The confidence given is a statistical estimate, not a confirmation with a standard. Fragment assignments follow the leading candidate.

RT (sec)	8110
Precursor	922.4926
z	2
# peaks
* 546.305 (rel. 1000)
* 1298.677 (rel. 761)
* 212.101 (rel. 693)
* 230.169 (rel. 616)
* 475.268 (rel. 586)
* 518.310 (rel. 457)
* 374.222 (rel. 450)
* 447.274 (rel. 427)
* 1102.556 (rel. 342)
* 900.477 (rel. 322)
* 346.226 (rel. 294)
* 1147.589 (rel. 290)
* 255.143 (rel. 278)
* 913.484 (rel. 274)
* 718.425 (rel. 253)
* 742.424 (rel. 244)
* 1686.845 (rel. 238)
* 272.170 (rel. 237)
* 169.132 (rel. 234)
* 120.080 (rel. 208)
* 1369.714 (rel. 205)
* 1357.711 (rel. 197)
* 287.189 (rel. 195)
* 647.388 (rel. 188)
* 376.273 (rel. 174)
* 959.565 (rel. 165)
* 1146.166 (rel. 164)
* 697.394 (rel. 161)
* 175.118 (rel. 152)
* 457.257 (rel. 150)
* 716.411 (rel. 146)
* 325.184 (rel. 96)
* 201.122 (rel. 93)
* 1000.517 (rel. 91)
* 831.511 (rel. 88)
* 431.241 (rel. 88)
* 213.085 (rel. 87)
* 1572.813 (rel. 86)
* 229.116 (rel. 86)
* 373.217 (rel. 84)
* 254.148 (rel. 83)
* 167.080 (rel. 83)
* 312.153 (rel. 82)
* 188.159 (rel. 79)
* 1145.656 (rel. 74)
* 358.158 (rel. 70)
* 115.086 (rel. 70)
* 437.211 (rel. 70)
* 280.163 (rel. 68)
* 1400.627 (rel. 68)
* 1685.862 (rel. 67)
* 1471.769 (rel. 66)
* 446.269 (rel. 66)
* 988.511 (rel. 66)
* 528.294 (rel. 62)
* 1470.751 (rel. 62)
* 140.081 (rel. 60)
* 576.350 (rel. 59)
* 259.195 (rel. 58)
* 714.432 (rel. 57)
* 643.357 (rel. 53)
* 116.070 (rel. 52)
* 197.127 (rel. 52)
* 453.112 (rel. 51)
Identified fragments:
y1+ +R 175.118
y2+ +P 272.170
y3+ +T 373.217
y6+ +PNI 697.394
y9+ +GSF 988.511
y11+ +GG 1102.556
y13+ +PV 1298.677
y14+ +A 1369.714
y15+ +T 1470.751
b1+ +[+229.1629]-G 287.189
b2+ +S 374.222
b3+ +T 475.268
b4+ +A 546.305
b5+ +P 643.357
b6+ +V 742.424
b9+ +GGG 913.484
b10+ +S 1000.517
b11+ +F 1147.589
b14+ +PNI 1471.769
b15+ +T 1572.813
y2-NH3+ 255.143
b3-H2O+ 457.257
b4-H2O+ 528.294
a1+ 259.195
a2+ 346.226
a3+ 447.274
a4+ 518.310
a6+ 714.432
internal PV-CO 169.132
internal PV 197.127
internal PN 212.101
internal PVG 254.148
internal PNI 325.184
imm(F) 120.080
intact tag 230.169
Peptide call: [+229.1629]-GSTAPVGGGSFPNITPR (prob. 0.99)
PTMs: a TMT 6/10/11-plex tag on the N-terminus
Formula: C78[13C]4H131N22[15N]O25
Theoretical neutral mass: 1842.9791 Da
Matched intensity: 73%
Cleavages seen: 13 of 16
Observed mass: 1842.971 Da
Residues the ladder does not order: P12-I14

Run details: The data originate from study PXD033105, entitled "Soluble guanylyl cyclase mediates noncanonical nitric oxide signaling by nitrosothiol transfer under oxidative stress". Species in the dataset: Mus musculus and Rattus norvegicus. The digestion used trypsin. Note that the instrument was Q Exactive HF.